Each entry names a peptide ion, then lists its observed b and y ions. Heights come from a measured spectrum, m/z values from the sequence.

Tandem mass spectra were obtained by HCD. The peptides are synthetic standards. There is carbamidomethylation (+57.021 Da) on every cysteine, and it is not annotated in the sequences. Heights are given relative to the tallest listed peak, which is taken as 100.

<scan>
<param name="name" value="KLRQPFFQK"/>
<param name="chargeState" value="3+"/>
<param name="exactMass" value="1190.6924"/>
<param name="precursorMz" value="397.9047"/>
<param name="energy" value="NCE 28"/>
<peak_mz>147.11 199.65 263.68 275.17 312.20 333.68 385.74 398.29 422.24 459.27 475.76 523.30 526.35 532.31 569.31 666.36 770.47</peak_mz>
<I>30 2 3 8 3 9 17 3 21 24 17 11 7 100 10 11 7</I>
<ion>"y1+" "b3++" "b4++" "y2+" "b5++" "y5++" "b6++" "b3+" "y3+" "b7++" "y7++" "b8++" "b4+" "y8++" "y4+" "y5+" "b6+"</ion>
</scan>

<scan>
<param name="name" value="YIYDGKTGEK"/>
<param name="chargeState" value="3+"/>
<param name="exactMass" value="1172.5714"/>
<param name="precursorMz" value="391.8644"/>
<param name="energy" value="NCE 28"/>
<peak_mz>147.11 217.62 277.15 281.66 310.17 333.18 367.69 434.22 440.22 449.22 449.72 505.76 562.32 619.34 734.37 897.43 898.43</peak_mz>
<I>50 1 20 2 23 14 20 40 19 82 33 19 6 57 100 26 12</I>
<ion>"y1+" "y4++" "b2+" "y5++" "y6++" "y3+" "y7++" "y4+" "b3+" "y8++" "b8++" "y9++" "y5+" "y6+" "y7+" "y8+" "b8+"</ion>
</scan>

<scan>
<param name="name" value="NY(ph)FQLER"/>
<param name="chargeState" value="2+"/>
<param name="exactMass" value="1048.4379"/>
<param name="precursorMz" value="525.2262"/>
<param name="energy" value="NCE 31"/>
<peak_mz>175.12 304.16 346.69 358.08 417.25 505.15 545.30 633.21 692.37 935.40</peak_mz>
<I>25 25 2 45 40 11 43 3 100 29</I>
<ion>"y1+" "y2+" "y5++" "b2+" "y3+" "b3+" "y4+" "b4+" "y5+" "y6+"</ion>
</scan>

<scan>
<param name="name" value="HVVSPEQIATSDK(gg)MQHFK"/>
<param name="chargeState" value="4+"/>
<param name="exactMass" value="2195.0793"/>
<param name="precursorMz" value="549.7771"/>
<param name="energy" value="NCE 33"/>
<peak_mz>147.11 237.13 260.65 294.18 325.17 336.20 389.20 423.24 431.24 466.74 524.26 559.30 567.77 618.30 649.33 653.81 690.34 710.36 774.39 777.39 932.48 1047.50 1134.54 1235.58 1306.62</peak_mz>
<I>20 32 7 28 16 18 8 100 19 13 11 9 27 53 52 73 24 28 6 57 12 12 17 10 6</I>
<ion>"y1+" "b2+" "b5++" "y2+" "b6++" "b3+" "b7++" "b4+" "y3+" "y6++" "y7++" "y4+" "y8++" "y9++" "b6+" "y10++" "y5+" "y11++" "y12++" "b7+" "y6+" "y7+" "y8+" "y9+" "y10+"</ion>
</scan>

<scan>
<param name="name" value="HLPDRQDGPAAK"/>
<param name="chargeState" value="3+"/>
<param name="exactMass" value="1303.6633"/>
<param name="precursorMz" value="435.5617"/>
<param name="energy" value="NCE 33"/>
<peak_mz>147.11 218.15 251.15 289.19 310.17 386.24 421.73 431.71 443.26 460.22 463.23 479.24 508.75 527.77 544.27 558.29 579.79 584.31 686.35 862.42 919.44 957.47</peak_mz>
<I>38 24 100 3 1 4 10 6 20 26 1 2 5 88 12 3 4 18 1 2 5 2</I>
<ion>"y1+" "y2+" "b2+" "y3+" "b5++" "y4+" "y8++" "b7++" "y5+" "b8++" "b4+" "y9++" "b9++" "y10++" "b10++" "y6+" "b11++" "y11++" "y7+" "b7+" "b8+" "y9+"</ion>
</scan>

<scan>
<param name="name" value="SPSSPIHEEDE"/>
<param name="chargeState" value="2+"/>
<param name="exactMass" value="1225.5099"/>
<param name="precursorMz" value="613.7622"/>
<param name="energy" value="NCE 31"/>
<peak_mz>148.06 185.09 263.09 272.12 359.16 482.72 540.24 570.25 658.23 868.37 955.40 964.44 1042.43</peak_mz>
<I>21 100 34 24 13 16 26 95 56 86 50 27 77</I>
<ion>"y1+" "b2+" "y2+" "b3+" "b4+" "b9++" "b10++" "y10++" "y5+" "y7+" "y8+" "b9+" "y9+"</ion>
</scan>

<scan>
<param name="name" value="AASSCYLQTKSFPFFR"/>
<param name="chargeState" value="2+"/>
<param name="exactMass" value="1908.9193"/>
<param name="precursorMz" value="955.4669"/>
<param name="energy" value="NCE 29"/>
<peak_mz>143.08 175.12 230.11 317.15 322.19 477.18 566.31 635.85 640.24 713.38 717.38 753.32 797.40 800.41 840.91 881.38 884.43 919.95 928.50 982.43 1029.55 1157.61 1197.56 1270.69 1344.63 1433.76 1593.79</peak_mz>
<I>9 31 6 10 7 9 95 10 15 35 13 22 28 100 28 15 56 20 49 9 97 100 15 62 11 36 12</I>
<ion>"b2+" "y1+" "b3+" "b4+" "y2+" "b5+" "y4+" "y10++" "b6+" "y5+" "y11++" "b7+" "y12++" "y6+" "y13++" "b8+" "y14++" "y15++" "y7+" "b9+" "y8+" "y9+" "b11+" "y10+" "b12+" "y11+" "y12+"</ion>
</scan>

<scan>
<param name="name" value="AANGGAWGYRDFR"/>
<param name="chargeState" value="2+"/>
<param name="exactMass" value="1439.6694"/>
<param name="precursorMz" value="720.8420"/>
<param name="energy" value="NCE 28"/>
<peak_mz>175.12 322.19 756.38 1119.50</peak_mz>
<I>5 100 5 70</I>
<ion>"y1+" "y2+" "y5+" "b11+"</ion>
</scan>